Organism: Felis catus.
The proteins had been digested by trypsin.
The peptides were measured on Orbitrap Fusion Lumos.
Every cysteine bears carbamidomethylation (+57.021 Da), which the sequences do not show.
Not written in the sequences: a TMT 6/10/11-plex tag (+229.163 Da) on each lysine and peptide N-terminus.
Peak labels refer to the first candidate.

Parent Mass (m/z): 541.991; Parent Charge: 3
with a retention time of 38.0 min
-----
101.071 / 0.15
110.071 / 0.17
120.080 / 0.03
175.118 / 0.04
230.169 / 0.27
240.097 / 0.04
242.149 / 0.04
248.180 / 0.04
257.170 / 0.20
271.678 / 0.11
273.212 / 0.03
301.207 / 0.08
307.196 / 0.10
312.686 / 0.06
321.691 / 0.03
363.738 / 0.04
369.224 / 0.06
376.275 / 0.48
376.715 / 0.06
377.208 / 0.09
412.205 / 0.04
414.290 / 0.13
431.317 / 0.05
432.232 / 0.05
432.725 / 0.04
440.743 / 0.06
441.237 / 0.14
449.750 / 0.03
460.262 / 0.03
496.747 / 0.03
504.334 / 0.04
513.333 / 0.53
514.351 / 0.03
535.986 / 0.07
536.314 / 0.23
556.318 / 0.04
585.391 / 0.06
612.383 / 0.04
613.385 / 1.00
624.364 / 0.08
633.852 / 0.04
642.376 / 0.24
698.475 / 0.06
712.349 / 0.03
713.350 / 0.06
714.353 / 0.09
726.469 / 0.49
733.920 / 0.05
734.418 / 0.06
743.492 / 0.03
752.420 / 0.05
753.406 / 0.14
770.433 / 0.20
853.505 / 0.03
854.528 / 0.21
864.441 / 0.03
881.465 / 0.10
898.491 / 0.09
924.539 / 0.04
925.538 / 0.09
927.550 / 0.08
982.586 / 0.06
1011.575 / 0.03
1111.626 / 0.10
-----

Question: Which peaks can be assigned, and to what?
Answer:
ion	m/z
Imm-Q	101.071
Imm-H	110.071
cleaved tag	230.169
internal LQ	242.149
y2 2+	257.170
a1	273.212
b1	301.207
y3-H2O 2+	312.686
y3 2+	321.691
y1	376.275
y4-H2O 2+	376.715
y4-NH3 2+	377.208
b2	414.290
y5-H2O 2+	440.743
y5-NH3 2+	441.237
y5 2+	449.750
y2	513.333
a3	514.351
parent-H2O 3+	535.986
parent-NH3 3+	536.314
a4	585.391
b4	613.385
y3-H2O	624.364
y3	642.376
a5	698.475
b5	726.469
y4-H2O	752.420
y4-NH3	753.406
y4	770.433
b6	854.528
y5-NH3	881.465
y5	898.491
b7	982.586
y6	1011.575
b8	1111.626

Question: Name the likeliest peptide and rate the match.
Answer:
#1 ALQALQQEHK (prob. 0.99)